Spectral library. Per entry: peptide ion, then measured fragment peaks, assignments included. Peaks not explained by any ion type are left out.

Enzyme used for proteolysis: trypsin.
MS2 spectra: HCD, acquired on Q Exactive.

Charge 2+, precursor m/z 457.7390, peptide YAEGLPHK
70.066=8% = imm. P
84.045=3% = imm. E-18
84.081=13% = imm. K-17
86.097=31% = imm. L/I
102.055=2% = imm. E
110.071=2% = imm. H
129.102=19% = y1-18
130.086=9% = y1-17
136.075=100% = imm. Y
147.112=34% = y1
207.112=45% = a2
235.105=26% = b2
284.171=2% = y2
331.685=2% = y6-18(2+)
363.212=4% = y3-18
376.207=2% = y7(2+)
381.223=25% = y3
551.328=13% = y5
662.362=10% = y6-18
680.368=22% = y6
751.406=17% = y7
Confidence: secure, 99%

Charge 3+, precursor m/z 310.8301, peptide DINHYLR
86.097=36% = imm. L/I
88.040=16% = a1
110.071=2% = imm. H
112.087=2% = imm. R-17
136.075=6% = imm. Y
158.092=2% = y1-17
175.118=15% = y1
201.122=50% = a2
224.113=9% = internal NH-28
229.117=1% = b2
252.108=24% = internal NH
271.174=2% = y2-17
288.202=8% = y2
351.686=100% = y5(2+)
408.228=8% = y6(2+)
415.170=3% = internal NHY
451.264=27% = y3
528.255=1% = internal INHY
Confidence: probable, 95%

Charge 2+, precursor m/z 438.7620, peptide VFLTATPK
70.066=41% = imm. P
72.081=100% = imm. V
74.060=8% = imm. T
84.081=29% = imm. K-17
86.097=77% = imm. L/I
120.081=82% = imm. F
129.102=68% = y1-18
130.086=20% = y1-17
147.112=25% = y1
155.080=5% = internal TA-18
173.091=4% = internal TA
187.144=14% = internal LT-28
215.138=7% = internal LT
219.148=87% = a2
226.154=5% = y2-18
244.165=42% = y2
247.143=31% = b2
345.214=7% = y3
416.248=5% = y4
517.297=24% = y5
612.369=10% = y6-18
630.379=61% = y6
777.446=17% = y7
Confidence: secure, 99%

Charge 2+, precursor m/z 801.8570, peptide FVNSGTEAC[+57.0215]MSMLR
120.081=95% = imm. F
175.118=43% = y1
202.081=20% = internal NS
219.148=100% = a2
247.143=49% = b2
288.201=14% = y2
361.187=22% = b3
419.241=12% = y3
506.274=24% = y4
637.314=19% = y5
669.780=15% = y12-18(2+)
793.346=12% = prec-17(2+)
797.343=43% = y6
868.377=60% = y7
997.423=50% = y8
1098.470=32% = y9
1155.490=64% = y10
1224.519=8% = y11-18
1242.521=58% = y11
1338.554=9% = y12-18
1339.543=16% = y12-17
1356.565=65% = y12
Confidence: secure, 99%